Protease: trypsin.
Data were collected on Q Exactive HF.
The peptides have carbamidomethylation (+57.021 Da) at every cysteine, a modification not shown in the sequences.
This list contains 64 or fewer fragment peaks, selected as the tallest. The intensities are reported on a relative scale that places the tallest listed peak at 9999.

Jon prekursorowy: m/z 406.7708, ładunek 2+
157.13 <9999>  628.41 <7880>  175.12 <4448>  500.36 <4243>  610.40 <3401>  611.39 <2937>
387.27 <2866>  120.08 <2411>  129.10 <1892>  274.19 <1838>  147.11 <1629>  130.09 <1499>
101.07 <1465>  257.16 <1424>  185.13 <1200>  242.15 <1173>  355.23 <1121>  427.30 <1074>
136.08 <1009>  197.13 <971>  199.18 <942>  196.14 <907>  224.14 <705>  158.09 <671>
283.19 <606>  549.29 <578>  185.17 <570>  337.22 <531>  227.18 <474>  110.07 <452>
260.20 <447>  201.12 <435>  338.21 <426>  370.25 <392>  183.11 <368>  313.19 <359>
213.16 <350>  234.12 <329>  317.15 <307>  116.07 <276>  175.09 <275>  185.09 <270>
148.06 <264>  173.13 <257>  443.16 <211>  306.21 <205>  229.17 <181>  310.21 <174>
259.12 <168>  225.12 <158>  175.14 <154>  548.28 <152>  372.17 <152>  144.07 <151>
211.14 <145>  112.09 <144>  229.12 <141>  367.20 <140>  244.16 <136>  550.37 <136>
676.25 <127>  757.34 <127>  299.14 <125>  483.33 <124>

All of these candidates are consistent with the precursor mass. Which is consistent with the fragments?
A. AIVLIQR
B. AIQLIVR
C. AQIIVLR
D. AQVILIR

Chosen: B (AIQLIVR). Matched b and y ions stand at 3 for A, 7 for B, 4 for C and 1 for D.

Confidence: 0.98
Marked peaks: a2 at 157.13; y5 at 628.41; y1 at 175.12; y4 at 500.36; y5-NH3 at 611.39; y3 at 387.27; y2 at 274.19; immonium Q at 101.07; y2-NH3 at 257.16; b2 at 185.13; int IQ at 242.15; int IQL at 355.23; int LI-CO at 199.18; y1-NH3 at 158.09; int IV-CO at 185.17; int LI at 227.18; y3-NH3 at 370.25; b3 at 313.19; int IV at 213.16; immonium R-NH3 at 112.09; y4-NH3 at 483.33